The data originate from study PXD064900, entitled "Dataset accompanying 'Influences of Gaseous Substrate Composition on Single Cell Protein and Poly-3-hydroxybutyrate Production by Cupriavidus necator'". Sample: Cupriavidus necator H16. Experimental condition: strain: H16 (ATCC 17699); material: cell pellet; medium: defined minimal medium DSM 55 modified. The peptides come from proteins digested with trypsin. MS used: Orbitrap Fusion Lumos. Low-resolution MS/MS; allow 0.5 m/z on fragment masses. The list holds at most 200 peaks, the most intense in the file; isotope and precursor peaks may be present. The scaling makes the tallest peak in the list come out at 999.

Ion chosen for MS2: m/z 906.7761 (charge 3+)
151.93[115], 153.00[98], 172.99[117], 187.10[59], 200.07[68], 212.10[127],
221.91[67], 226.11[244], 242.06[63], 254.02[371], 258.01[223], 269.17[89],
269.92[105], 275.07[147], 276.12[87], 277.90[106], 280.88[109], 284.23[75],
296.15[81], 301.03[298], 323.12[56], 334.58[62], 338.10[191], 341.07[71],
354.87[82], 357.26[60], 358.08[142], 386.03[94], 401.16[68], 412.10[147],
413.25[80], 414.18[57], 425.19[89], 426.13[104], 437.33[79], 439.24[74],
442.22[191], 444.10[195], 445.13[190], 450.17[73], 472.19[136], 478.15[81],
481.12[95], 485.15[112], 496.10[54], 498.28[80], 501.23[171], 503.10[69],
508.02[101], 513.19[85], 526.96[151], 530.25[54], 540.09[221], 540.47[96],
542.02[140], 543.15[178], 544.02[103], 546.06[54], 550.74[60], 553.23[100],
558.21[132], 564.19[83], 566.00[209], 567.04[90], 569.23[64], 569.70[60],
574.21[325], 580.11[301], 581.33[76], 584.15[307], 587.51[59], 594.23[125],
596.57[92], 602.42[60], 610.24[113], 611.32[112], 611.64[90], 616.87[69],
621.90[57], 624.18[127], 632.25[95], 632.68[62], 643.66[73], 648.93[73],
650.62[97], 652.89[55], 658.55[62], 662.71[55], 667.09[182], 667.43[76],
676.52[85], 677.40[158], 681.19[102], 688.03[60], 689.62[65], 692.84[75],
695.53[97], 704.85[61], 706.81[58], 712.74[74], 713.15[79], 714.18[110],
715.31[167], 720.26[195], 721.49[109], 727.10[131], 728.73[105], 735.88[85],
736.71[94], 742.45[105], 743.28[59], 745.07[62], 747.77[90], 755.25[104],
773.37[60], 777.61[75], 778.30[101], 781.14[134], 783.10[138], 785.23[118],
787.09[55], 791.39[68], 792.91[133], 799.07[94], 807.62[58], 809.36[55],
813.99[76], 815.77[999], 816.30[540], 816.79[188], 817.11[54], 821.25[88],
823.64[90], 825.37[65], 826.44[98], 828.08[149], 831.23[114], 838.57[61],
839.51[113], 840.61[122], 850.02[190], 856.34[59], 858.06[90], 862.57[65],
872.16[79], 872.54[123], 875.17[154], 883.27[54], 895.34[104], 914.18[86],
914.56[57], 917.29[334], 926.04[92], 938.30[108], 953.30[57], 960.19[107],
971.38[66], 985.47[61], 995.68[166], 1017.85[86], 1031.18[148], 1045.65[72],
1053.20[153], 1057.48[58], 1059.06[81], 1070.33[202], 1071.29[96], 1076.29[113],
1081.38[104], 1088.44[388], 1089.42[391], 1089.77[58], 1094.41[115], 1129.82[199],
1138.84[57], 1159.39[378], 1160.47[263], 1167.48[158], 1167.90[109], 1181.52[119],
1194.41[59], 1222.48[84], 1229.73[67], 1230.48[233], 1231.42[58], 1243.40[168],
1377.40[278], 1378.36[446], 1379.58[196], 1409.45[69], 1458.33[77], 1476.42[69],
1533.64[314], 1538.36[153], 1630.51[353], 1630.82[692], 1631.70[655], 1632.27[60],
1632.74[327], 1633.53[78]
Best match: SGLQGDATATSVPGVFAAGDVQDHVYR
Chance of being right: 90%
Mods: none
Formula: C117H180N34O41
Theoretical neutral mass: 2717.3045 Da
Mass error: +0.7 ppm
Bond coverage: 12 of 26
Fragment annotation:
y2: 338.10
y3: 437.33
y4: 574.21
y10: 1159.39
y10^2+: 580.11
y11: 1230.48
y12: 1377.40
y14: 1533.64
y20^2+: 1045.65
b3: 258.01
b4: 386.03
b6: 558.21
b14^2+: 621.90
b5-18: 425.19
b5-17: 426.13
b11-18: 971.38
b13-18^2+: 584.15
y15^2+ or b18^2+: 815.77
b12-18 or y9-18: 1070.33
y9 or b12: 1088.44
y23^2+ or b13-18: 1167.48
y15 or b18: 1630.51
y10 isotope: 1160.47
y11 isotope: 1231.42